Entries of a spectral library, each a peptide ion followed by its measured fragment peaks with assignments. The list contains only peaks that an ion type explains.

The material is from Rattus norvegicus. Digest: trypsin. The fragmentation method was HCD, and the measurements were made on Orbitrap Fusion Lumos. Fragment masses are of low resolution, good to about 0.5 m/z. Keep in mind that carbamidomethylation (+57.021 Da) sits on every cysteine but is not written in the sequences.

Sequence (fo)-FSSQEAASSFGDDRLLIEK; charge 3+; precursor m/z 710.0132
120.07 100 imm. F
129.11 20 y1-H2O+
147.06 31 y1+
175.99 11 b1+
258.05 28 y2-H2O+
263.02 19 b2+
276.07 22 y2+
350.10 7 b3+
389.25 11 y3+
460.09 8 b4-H2O+
646.90 7 y11++
761.54 15 y14++
1058.55 7 y9+
Posterior probability: 0.85